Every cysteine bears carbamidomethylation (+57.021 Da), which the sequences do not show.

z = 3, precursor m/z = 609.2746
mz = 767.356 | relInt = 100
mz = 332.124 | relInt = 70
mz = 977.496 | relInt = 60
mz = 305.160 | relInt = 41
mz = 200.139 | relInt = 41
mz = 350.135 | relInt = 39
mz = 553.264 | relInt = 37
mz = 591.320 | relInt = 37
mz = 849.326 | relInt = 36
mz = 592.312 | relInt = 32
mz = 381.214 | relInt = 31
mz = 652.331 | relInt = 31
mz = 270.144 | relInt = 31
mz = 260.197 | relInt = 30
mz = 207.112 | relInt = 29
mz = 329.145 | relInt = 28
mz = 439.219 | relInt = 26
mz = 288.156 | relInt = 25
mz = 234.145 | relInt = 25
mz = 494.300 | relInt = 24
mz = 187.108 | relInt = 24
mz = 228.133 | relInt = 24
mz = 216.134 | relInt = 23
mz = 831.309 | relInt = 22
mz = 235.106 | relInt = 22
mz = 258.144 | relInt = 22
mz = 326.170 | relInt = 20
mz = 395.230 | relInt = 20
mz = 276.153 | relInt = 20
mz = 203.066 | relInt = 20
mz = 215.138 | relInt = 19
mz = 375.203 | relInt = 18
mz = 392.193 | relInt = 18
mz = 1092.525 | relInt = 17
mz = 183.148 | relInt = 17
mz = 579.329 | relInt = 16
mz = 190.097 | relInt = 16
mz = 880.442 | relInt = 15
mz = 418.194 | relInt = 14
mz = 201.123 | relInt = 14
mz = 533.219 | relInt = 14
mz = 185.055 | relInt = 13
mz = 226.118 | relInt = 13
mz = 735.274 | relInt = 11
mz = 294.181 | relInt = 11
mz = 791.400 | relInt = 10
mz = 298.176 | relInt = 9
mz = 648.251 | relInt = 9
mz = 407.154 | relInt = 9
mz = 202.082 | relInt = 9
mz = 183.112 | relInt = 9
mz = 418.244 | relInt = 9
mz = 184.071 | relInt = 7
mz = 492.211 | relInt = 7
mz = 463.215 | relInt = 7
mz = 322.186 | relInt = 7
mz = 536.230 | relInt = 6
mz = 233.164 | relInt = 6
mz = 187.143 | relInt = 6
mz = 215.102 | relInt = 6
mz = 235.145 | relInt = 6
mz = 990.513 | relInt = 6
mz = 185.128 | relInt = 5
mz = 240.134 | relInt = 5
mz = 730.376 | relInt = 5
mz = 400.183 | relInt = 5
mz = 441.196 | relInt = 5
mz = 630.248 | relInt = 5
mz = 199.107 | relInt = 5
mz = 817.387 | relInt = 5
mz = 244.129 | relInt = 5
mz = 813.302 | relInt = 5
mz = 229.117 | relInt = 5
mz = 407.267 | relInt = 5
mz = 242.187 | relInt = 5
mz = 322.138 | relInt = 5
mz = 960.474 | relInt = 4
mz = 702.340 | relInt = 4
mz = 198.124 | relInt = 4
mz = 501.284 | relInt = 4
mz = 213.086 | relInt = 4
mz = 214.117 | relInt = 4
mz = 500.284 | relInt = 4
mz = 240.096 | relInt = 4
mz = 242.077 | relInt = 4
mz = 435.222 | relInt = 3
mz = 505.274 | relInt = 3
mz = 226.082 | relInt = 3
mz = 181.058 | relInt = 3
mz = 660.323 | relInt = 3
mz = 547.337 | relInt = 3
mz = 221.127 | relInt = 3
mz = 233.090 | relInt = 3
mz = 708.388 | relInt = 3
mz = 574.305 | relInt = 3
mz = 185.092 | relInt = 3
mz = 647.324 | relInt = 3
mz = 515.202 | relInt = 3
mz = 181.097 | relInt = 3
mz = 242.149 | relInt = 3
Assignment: GGSDDSSKDPIDVNYEK
Reliability: very high
Modified residues: none
Molecular formula: C75H116N20O33
Monoisotopic mass: 1824.8014 Da
Precursor mass error: +0.3 ppm
Bonds covered: 9 of 16
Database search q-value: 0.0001
Protein: Poly [ADP-ribose] polymerase 1 (PARP1, P09874)
Location: 780-796
Organism: Homo sapiens
Precursor neutral mass: 1824.802 Da
Order not fixed by the main ion series: G1-S3, D4-K8, E16-K17
Fragment ions:
276.153	y2
439.219	y3
553.264	y4
652.331	y5
767.356	y6
880.442	y7
977.496	y8
1092.525	y9
202.082	b3
849.326	b9
258.144	y2-H2O
536.230	y4-NH3
960.474	y8-NH3
184.071	b3-H2O
831.309	b9-H2O
326.170	DPI internal
329.145	DVN internal
407.154	NYE internal
418.194	DSSK internal
441.196	DPID internal
492.211	DVNY internal

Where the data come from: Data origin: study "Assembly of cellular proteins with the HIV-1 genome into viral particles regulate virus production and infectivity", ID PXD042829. Sample: Homo sapiens. Recorded for this sample: strain: SupT1; material: Flag immunoprecipitate from cell lysate. Digestion enzyme: trypsin. Instrument: Q Exactive. These are deconvoluted peaks, so an ion of higher charge, the precursor included, can appear at its 1+ m/z.